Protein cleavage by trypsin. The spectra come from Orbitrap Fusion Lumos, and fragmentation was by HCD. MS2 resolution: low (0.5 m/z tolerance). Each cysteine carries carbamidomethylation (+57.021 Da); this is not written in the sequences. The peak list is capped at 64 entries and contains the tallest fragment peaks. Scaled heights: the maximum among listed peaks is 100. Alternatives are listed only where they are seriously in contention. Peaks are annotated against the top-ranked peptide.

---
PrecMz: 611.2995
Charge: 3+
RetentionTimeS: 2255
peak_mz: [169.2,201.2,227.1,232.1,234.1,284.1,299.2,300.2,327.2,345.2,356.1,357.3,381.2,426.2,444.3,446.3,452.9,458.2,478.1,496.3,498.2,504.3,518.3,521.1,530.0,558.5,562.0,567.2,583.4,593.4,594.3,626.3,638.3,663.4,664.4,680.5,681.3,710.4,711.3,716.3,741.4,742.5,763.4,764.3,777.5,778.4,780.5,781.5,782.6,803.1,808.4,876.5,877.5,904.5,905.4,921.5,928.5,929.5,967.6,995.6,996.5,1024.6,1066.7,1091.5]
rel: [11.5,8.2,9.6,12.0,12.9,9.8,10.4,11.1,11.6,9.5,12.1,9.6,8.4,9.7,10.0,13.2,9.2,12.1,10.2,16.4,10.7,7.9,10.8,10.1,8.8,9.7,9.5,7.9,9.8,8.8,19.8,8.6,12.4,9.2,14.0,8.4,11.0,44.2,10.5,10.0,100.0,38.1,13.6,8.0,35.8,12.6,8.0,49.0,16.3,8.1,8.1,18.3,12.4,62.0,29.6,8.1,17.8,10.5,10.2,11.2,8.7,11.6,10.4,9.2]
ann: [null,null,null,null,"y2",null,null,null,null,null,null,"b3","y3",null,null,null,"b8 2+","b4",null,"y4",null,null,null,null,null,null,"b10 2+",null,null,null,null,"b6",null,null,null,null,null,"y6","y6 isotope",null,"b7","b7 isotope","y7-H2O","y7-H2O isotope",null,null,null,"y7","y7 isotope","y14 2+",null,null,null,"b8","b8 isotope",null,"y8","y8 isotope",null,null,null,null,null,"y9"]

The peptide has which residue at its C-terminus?
Residue: lysine (K).

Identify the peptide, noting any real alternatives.
RAETPADYFATLDFSK (0.99)

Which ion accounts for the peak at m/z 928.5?
The ion y8 gives the peak at m/z 928.5; it corresponds to the last 8 residues (FATLDFSK), charge 1+.

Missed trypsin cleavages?
missed=1; after R1.

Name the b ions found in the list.
b3, b4, b6, b7, b8 and b10.